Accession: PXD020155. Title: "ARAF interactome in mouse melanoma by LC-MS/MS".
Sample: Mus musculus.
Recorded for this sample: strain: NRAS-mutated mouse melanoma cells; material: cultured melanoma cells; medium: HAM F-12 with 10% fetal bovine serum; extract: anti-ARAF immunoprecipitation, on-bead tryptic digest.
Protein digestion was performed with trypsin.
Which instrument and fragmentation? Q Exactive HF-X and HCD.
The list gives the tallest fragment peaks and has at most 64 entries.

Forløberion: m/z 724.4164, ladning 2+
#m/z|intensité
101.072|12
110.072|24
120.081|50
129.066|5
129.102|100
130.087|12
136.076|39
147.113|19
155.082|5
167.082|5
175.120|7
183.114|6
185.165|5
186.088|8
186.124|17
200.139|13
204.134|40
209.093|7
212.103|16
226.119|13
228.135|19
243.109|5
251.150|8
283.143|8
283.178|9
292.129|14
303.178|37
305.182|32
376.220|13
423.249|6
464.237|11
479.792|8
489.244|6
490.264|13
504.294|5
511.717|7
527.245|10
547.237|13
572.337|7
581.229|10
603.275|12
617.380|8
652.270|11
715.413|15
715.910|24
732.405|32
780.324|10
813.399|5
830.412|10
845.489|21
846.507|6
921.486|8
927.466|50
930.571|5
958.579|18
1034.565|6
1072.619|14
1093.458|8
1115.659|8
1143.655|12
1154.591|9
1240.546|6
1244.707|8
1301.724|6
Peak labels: {"y(1) +K": 147.113, "y(2) +G": 204.134, "y(3) +T": 305.182, "y(4) +A": 376.220, "y(5) +N": 490.264, "b(4)": 504.294, "b(5) +L": 617.380, "b(6) +D": 732.405, "b(7) +L": 845.489, "b(7)(2+)": 423.249, "b(8) +L": 958.579, "b(8)(2+)": 479.792, "b(9) +N": 1072.619, "b(10) +A": 1143.655, "b(10)(2+)": 572.337, "b(11) +T": 1244.707, "b(12) +G": 1301.724, "y(1)-H2O": 129.102, "y(1)-NH3": 130.087, "y(2)-H2O": 186.124, "a(10)": 1115.659, "precursor-H2O(2+)": 715.413, "precursor-NH3(2+)": 715.910, "immonium F": 120.081}
Match: RSFLLDLLNATGK, 99%
Elemental formula: C65H110N18O19 | Share of listed intensity explained: 51% | Cleavages seen: 9 of 12 | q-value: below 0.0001 | Observed mass: 1446.818 Da